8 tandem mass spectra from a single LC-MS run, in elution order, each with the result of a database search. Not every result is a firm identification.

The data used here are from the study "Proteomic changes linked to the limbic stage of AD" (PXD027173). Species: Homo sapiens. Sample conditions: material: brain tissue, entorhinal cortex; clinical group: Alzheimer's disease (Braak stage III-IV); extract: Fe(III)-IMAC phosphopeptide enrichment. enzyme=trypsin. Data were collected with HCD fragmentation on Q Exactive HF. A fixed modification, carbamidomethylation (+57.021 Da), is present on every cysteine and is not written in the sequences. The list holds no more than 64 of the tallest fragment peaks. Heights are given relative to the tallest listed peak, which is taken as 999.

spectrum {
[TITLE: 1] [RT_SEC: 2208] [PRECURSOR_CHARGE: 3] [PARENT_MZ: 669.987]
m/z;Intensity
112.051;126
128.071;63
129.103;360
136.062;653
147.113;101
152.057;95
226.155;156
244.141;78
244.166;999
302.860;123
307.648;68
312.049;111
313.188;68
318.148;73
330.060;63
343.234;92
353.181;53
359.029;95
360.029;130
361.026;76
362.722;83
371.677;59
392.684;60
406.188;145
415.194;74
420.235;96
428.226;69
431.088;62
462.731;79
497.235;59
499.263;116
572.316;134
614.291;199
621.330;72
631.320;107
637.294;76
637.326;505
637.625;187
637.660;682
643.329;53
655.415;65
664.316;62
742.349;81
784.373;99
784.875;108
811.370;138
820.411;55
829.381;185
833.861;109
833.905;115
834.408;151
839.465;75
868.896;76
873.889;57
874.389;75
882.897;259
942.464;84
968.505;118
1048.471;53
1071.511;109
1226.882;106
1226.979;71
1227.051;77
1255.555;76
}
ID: RSPSADQSLEDS(+79.97)PSKVPK
Match probability: 98%
Formula: C80H135N24O34P; Bond coverage: 12 of 17
Peak annotations: 147.113 [y1]; 244.166 [y2]; 343.234 [y3]; 655.415 [y6]; 244.141 [b2]; 428.226 [b4]; 499.263 [b5]; 614.291 [b6]; 307.648 [b6^2]; 742.349 [b7]; 371.677 [b7^2]; 829.381 [b8]; 415.194 [b8^2]; 942.464 [b9]; 1071.511 [b10]; 882.897 [b16^2]; 129.103 [y1-H2O]; 226.155 [y2-H2O]; 362.722 [y7-H3PO4^2]; 839.465 [y8-H3PO4]; 420.235 [y8-H3PO4^2]; 968.505 [y9-H3PO4]; 1048.471 [y9-H2O]; 811.370 [b8-H2O]; 406.188 [b8-H2O^2]; 462.731 [b9-H2O^2]; 1255.555 [b12-H3PO4]; 784.373 [b15-H3PO4^2]; 833.905 [b16-H3PO4^2]; 873.889 [b16-H2O^2]; 874.389 [b16-NH3^2]; 637.326 [parent-H3PO4^3]; 664.316 [parent-NH3^3]; 313.188 [int. PSK]; 637.660 [parent-H3PO4^3 isotope]; 784.875 [b15-H3PO4^2 isotope]; 834.408 [b16-H3PO4^2 isotope]

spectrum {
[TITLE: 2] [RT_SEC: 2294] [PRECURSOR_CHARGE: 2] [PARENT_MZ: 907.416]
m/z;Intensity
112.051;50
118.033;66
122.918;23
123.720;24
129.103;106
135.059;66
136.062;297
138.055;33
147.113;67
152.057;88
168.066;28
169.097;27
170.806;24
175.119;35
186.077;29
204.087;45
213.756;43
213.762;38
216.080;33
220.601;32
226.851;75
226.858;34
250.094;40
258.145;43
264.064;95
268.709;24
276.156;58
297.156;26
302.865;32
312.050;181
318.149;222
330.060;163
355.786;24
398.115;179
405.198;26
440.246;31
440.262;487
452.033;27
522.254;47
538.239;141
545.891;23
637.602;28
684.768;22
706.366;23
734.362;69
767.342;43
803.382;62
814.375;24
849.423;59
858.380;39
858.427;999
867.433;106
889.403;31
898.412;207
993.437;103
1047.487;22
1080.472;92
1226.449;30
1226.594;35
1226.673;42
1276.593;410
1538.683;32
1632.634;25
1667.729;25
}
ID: SRLT(+79.97)PVSPESSSTEEK
Match probability: 50%
Other contenders: S(+79.97)RLTPVSPESSSTEEK (prob. 40%)
The peaks do not settle the modification site.
Peak annotations under the best match: 147.113 [y1]; 276.156 [y2]; 405.198 [y3]; 767.342 [y7]; 993.437 [y9]; 1080.472 [y10]; 1276.593 [y12]; 538.239 [b4]; 734.362 [b6]; 1047.487 [b9]; 1538.683 [b14]; 1667.729 [b15]; 129.103 [y1-H2O]; 258.145 [y2-H2O]; 440.262 [b4-H3PO4]; 803.382 [b7-H2O]; 706.366 [a6]; 858.427 [parent-H3PO4^2]; 898.412 [parent-H2O^2]

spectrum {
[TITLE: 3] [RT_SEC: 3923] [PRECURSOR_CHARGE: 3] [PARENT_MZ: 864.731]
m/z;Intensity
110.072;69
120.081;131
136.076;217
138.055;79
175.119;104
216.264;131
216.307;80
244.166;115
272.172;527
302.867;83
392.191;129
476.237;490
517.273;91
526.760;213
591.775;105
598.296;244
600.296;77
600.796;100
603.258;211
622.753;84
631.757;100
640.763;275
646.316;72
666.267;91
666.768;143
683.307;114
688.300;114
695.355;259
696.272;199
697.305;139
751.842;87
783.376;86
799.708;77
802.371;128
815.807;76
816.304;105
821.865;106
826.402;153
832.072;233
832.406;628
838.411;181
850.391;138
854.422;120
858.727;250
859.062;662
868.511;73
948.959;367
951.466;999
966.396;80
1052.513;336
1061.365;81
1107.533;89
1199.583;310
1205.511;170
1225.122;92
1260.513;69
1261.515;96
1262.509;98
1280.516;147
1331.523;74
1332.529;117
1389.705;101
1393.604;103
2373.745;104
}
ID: TSSPRS(+79.97)PPSSSEIFTPAHEENVR
Match probability: 50%
Other contenders: TSS(+79.97)PRSPPSSSEIFTPAHEENVR (prob. 25%); TS(+79.97)SPRSPPSSSEIFTPAHEENVR (prob. 15%); T(+79.97)SSPRSPPSSSEIFTPAHEENVR (prob. 5%)
The peaks do not settle the modification site.
Peak annotations under the best match: 175.119 [y1]; 517.273 [y4]; 646.316 [y5]; 783.376 [y6]; 392.191 [y6^2]; 951.466 [y8]; 476.237 [y8^2]; 1052.513 [y9]; 526.760 [y9^2]; 1199.583 [y10]; 600.296 [y10^2]; 948.959 [y17^2]; 696.272 [b6]; 1280.516 [b12]; 640.763 [b12^2]; 1393.604 [b13]; 697.305 [b13^2]; 598.296 [b6-H3PO4]; 695.355 [b7-H3PO4]; 1262.509 [b12-H2O]; 591.775 [b12-H3PO4^2]; 631.757 [b12-H2O^2]; 688.300 [b13-H2O^2]; 832.072 [parent-H3PO4^3]; 858.727 [parent-H2O^3]; 859.062 [parent-NH3^3]; 110.072 [Imm-H]; 120.081 [Imm-F]; 600.796 [y10^2 isotope]; 832.406 [parent-H3PO4^3 isotope]

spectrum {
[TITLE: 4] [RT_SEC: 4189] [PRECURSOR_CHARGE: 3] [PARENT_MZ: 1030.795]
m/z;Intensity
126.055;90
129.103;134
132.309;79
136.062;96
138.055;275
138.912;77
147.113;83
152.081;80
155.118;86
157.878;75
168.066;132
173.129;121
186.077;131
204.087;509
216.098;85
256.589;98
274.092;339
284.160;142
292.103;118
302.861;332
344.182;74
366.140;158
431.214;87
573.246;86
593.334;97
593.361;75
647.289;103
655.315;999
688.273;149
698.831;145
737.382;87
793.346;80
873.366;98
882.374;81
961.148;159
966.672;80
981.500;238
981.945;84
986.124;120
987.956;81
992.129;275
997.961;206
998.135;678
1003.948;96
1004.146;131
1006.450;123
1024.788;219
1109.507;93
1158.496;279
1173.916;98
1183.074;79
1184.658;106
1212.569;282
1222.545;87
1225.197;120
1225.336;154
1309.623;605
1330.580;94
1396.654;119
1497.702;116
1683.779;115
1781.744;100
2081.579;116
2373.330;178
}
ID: STLESEKPGS(+79.97)PEAAETSPPSNIIDHCEK
Match probability: 90%
Formula: C125H201N34O53PS; Bond coverage: 11 of 27
Peak annotations: 147.113 [y1]; 573.246 [y4]; 688.273 [y5]; 1212.569 [y10]; 1309.623 [y11]; 655.315 [y11^2]; 1396.654 [y12]; 698.831 [y12^2]; 1497.702 [y13]; 997.961 [y18^2]; 1158.496 [y21^2]; 1222.545 [y22^2]; 1330.580 [y24^2]; 431.214 [b4]; 647.289 [b6]; 1781.744 [b17]; 129.103 [y1-H2O]; 1109.507 [y21-H3PO4^2]; 284.160 [b3-H2O]; 1683.779 [b17-H3PO4]; 882.374 [b17-H2O^2]; 998.135 [parent-H3PO4^3]; 1024.788 [parent-H2O^3]; 344.182 [int. TLE]

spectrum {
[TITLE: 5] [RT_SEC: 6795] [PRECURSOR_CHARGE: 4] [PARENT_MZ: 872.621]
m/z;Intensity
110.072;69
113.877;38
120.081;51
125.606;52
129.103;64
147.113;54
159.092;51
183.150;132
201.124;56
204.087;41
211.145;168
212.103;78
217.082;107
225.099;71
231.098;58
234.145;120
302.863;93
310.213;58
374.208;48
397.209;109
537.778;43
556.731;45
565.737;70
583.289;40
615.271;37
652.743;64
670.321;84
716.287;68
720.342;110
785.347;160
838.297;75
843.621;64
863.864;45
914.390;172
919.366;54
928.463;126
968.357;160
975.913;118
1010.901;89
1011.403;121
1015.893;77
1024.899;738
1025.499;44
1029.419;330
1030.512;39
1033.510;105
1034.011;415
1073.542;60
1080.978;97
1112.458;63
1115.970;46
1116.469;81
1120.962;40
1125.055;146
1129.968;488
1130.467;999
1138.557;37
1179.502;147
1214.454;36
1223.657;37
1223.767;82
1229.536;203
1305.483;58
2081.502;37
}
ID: HSAESSTSEDNS(+79.97)PEHPYLPLVTDEDSWYSK
Match probability: 45%
Other contenders: HSAES(+79.97)STSEDNSPEHPYLPLVTDEDSWYSK (prob. 20%); HSAESS(+79.97)TSEDNSPEHPYLPLVTDEDSWYSK (prob. 15%); HSAESSTS(+79.97)EDNSPEHPYLPLVTDEDSWYSK (prob. 10%)
The peaks do not settle the modification site.
Peak annotations under the best match: 147.113 [y1]; 234.145 [y2]; 397.209 [y3]; 583.289 [y4]; 670.321 [y5]; 785.347 [y6]; 914.390 [y7]; 1029.419 [y8]; 1130.467 [y9]; 565.737 [y9^2]; 1229.536 [y10]; 615.271 [y10^2]; 720.342 [y12^2]; 225.099 [b2]; 838.297 [b15^2]; 968.357 [b17^2]; 1024.899 [b18^2]; 1129.968 [b20^2]; 1179.502 [b21^2]; 129.103 [y1-H2O]; 1011.403 [y8-H2O]; 1112.458 [y9-H2O]; 556.731 [y9-H2O^2]; 204.087 [b4-H2O^2]; 1214.454 [b12-H3PO4]; 919.366 [b17-H3PO4^2]; 975.913 [b18-H3PO4^2]; 1015.893 [b18-H2O^2]; 1080.978 [b20-H3PO4^2]; 1120.962 [b20-H2O^2]; 183.150 [int. LP-CO]; 201.124 [int. VT]; 211.145 [int. LP]; 217.082 [int. ES]; 310.213 [int. PLV]; 374.208 [int. PYL]; 110.072 [Imm-H]; 159.092 [Imm-W]

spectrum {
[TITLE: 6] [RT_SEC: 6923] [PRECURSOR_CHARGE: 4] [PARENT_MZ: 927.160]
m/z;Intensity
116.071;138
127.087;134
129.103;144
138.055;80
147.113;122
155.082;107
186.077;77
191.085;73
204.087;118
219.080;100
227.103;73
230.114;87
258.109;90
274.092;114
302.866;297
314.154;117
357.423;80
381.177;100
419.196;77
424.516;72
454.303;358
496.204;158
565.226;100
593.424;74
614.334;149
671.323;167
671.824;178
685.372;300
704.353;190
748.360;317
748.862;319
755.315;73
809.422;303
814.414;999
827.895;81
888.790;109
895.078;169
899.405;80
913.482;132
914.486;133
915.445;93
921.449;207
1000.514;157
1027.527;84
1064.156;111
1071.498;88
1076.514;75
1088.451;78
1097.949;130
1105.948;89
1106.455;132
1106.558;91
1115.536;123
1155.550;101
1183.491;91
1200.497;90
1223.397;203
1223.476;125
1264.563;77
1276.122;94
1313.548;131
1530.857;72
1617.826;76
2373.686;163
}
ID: MSLSMTSITSASEAS(+79.97)PEHGPEPGPEDSVEACPPIK
Match probability: 35%
Other contenders: MSLSMTS(+79.97)ITSASEASPEHGPEPGPEDSVEACPPIK (prob. 15%); MSLSMTSITS(+79.97)ASEASPEHGPEPGPEDSVEACPPIK (prob. 10%); MSLSMTSITSAS(+79.97)EASPEHGPEPGPEDSVEACPPIK (prob. 10%)
The peaks do not settle the modification site.
Peak annotations under the best match: 147.113 [y1]; 454.303 [y4]; 614.334 [y5]; 685.372 [y6]; 814.414 [y7]; 913.482 [y8]; 1000.514 [y9]; 1115.536 [y10]; 671.323 [y12^2]; 748.360 [y14^2]; 1071.498 [y20^2]; 219.080 [b2]; 419.196 [b4]; 1105.948 [b21^2]; 129.103 [y1-H2O]; 314.154 [b3-H2O]; 191.085 [a2]; 381.177 [int. GPEP]; 496.204 [int. PGPED]; 671.824 [y12^2 isotope]; 748.862 [y14^2 isotope]; 914.486 [y8 isotope]; 1106.455 [b21^2 isotope]

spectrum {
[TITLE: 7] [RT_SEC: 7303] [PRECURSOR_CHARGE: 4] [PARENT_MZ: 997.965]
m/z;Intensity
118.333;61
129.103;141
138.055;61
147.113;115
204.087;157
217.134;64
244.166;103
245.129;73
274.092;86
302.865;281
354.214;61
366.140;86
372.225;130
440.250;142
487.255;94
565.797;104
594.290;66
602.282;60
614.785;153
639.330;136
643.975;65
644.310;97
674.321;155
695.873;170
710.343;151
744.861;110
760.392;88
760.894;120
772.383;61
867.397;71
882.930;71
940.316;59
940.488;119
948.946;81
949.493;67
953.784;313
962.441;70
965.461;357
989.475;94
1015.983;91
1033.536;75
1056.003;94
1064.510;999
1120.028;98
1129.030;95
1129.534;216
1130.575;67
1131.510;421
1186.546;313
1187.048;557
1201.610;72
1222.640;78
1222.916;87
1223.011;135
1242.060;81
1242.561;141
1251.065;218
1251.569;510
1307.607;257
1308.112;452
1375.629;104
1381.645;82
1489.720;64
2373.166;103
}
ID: KLES(+79.97)PPPSTNPFLEDEPTPEMEELATEKGDLDQPK
Match probability: 95%
Formula: C170H267N40O66PS; Bond coverage: 16 of 34
Peak annotations: 147.113 [y1]; 244.166 [y2]; 372.225 [y3]; 487.255 [y4]; 772.383 [y7]; 1130.575 [y10]; 1201.610 [y11]; 965.461 [y17^2]; 643.975 [y17^3]; 1015.983 [y18^2]; 1064.510 [y19^2]; 1129.030 [y20^2]; 1186.546 [y21^2]; 1251.065 [y22^2]; 1307.607 [y23^2]; 1131.510 [b10]; 614.785 [b11^2]; 1375.629 [b12]; 744.861 [b13^2]; 129.103 [y1-H2O]; 354.214 [y3-H2O]; 1056.003 [y19-NH3^2]; 1120.028 [y20-H2O^2]; 1242.060 [y22-H2O^2]; 1242.561 [y22-NH3^2]; 440.250 [b4-H3PO4]; 1033.536 [b10-H3PO4]; 639.330 [b12-H3PO4^2]; 695.873 [b13-H3PO4^2]; 760.392 [b14-H3PO4^2]; 217.134 [int. PF-CO]; 245.129 [int. PF]; 594.290 [int. PPPSTN]; 602.282 [int. PFLED]; 644.310 [y17^3 isotope]; 760.894 [b14-H3PO4^2 isotope]; 1129.534 [y20^2 isotope]; 1187.048 [y21^2 isotope]; 1251.569 [y22^2 isotope]; 1308.112 [y23^2 isotope]

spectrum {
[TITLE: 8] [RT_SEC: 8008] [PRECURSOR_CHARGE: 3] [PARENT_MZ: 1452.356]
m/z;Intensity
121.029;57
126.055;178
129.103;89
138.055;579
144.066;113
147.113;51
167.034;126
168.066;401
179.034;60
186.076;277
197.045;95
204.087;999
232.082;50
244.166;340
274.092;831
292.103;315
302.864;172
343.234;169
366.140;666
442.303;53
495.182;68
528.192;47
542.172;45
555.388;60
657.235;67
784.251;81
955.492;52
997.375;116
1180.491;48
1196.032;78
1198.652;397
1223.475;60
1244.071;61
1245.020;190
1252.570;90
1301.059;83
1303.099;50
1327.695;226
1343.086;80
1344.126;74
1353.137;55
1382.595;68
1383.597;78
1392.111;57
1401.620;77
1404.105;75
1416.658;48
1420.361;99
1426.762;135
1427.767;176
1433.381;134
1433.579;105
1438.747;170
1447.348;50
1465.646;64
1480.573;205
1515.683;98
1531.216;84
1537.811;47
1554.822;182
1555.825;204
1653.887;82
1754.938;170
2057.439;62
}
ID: T(+79.97)QSSGQDGRPQEEPPAEEDLQQITVQVEPACSVEIVVPK
Match probability: 45%
Other contenders: TQS(+79.97)SGQDGRPQEEPPAEEDLQQITVQVEPACSVEIVVPK (prob. 20%); TQSS(+79.97)GQDGRPQEEPPAEEDLQQITVQVEPACSVEIVVPK (prob. 20%)
The peaks do not settle the modification site.
Peak annotations under the best match: 147.113 [y1]; 244.166 [y2]; 343.234 [y3]; 442.303 [y4]; 555.388 [y5]; 1198.652 [y11]; 1327.695 [y12]; 1426.762 [y13]; 1554.822 [y14]; 1653.887 [y15]; 1754.938 [y16]; 784.251 [b7]; 997.375 [b9]; 1480.573 [b13]; 1180.491 [b21^2]; 1301.059 [b23^2]; 129.103 [y1-H2O]; 1382.595 [b13-H3PO4]; 1392.111 [b25-H2O^2]; 1383.597 [b13-H3PO4 isotope]; 1427.767 [y13 isotope]; 1555.825 [y14 isotope]